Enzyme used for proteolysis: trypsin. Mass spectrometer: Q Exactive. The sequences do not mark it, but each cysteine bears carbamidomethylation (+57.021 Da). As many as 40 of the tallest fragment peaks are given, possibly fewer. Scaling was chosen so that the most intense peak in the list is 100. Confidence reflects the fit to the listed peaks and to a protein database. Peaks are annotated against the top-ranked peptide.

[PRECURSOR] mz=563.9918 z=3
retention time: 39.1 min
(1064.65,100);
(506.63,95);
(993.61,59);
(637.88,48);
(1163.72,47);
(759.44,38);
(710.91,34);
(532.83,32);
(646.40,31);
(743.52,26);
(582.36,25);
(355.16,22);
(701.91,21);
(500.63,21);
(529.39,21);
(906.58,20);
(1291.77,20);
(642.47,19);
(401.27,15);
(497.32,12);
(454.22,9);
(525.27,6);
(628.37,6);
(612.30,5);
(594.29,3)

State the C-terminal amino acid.
R = arginine.

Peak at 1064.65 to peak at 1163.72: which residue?
They sit 99.07 apart, and that matches valine (V) (residue mass 99.07).

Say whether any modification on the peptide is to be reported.
No, there is none to report.

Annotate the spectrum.
y4+ 529.39, y5+ 642.47, y6+ 743.52, y7+ 906.58, y8+ 993.61, y8++ 497.32, y9+ 1064.65, y9++ 532.83, y10+ 1163.72, y10++ 582.36, y11+ 1291.77, y11++ 646.40, y12++ 710.91, y13++ 759.44, y13+++ 506.63, y11-NH3++ 637.88, y12-H2O++ 701.91, int PEQVA 525.27, int PEQVAS 612.30

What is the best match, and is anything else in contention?
ATPEQVASYTLKLLR
Confidence in the match: 0.99